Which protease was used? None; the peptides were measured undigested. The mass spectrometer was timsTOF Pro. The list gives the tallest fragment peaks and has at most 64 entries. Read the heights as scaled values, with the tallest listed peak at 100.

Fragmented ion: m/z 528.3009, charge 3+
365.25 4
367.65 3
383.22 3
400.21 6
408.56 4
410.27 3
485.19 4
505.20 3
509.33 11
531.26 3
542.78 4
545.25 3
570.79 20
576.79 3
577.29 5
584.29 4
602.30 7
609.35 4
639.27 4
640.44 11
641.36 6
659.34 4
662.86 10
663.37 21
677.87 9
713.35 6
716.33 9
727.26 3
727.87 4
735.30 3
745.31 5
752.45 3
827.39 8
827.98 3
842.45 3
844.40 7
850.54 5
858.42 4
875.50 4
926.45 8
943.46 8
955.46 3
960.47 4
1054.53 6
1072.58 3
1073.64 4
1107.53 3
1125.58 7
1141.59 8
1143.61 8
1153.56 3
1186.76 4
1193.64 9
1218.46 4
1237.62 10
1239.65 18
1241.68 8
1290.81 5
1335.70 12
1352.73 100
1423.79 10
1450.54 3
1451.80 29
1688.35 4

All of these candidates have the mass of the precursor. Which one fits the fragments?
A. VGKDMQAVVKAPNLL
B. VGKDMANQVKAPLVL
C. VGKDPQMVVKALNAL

Option B: VGKDMANQVKAPLVL. Matched b and y ions: 2 for A, 9 for B and 1 for C.

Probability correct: 0.99
Marked peaks:
b(4): 400.21
b(5): 531.26
b(6)-H2O: 584.29
b(6): 602.30
y(6): 640.44
b(7): 716.33
b(8): 844.40
y(8)-NH3: 850.54
b(9)-NH3: 926.45
b(9): 943.46
b(10)-NH3: 1054.53
b(11)-NH3: 1125.58
b(12): 1239.65
b(13)-NH3: 1335.70
b(13): 1352.73
b(14): 1451.80